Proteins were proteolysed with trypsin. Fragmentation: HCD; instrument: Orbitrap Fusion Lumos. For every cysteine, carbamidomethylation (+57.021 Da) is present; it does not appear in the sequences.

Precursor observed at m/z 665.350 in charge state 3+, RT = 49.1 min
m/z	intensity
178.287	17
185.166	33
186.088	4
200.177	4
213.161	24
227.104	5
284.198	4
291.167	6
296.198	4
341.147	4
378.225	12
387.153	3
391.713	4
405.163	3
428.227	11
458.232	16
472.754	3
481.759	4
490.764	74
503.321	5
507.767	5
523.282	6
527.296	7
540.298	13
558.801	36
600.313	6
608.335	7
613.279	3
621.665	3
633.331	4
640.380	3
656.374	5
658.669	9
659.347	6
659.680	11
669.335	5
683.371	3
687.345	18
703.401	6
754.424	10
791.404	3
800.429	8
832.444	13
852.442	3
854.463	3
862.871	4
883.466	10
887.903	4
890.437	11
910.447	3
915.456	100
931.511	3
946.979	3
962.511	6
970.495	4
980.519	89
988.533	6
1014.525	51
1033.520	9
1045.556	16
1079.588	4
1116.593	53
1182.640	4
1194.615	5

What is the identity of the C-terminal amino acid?
The residue is lysine (K).

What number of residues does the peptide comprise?
Residue count: 19.

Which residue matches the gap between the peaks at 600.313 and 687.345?
The separation is 87.032, consistent with serine (S) at residue mass 87.032.

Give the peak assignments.
291.17 [y3 +SGK]; 428.23 [y4 +H]; 527.30 [y5 +V]; 640.38 [y6 +I]; 754.42 [y7 +N]; 883.47 [y8 +E]; 980.52 [y9 +P]; 490.76 [y9++]; 1079.59 [y10 +V]; 540.30 [y10++]; 1194.62 [y11 +D]; 600.31 [b6]; 687.35 [b7 +S]; 800.43 [b8 +L]; 915.46 [b9 +D]; 458.23 [b9++]; 1014.53 [b10 +V]; 507.77 [b10++]; 852.44 [b16++]; 962.51 [y9-H2O]; 481.76 [y9-H2O++]; 669.34 [b7-H2O]; 391.71 [b8-H2O++]; 659.35 [parent-H2O+++]; 659.68 [parent-NH3+++]; 185.17 [IV-CO internal]; 213.16 [IV internal]; 227.10 [PE internal]; 341.15 [PEN internal]

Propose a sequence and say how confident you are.
RGIEGSSLDVPENIVHSGK
Match confidence: near certain, 99%

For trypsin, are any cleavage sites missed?
Missed cleavages: 1; C-terminal to R1.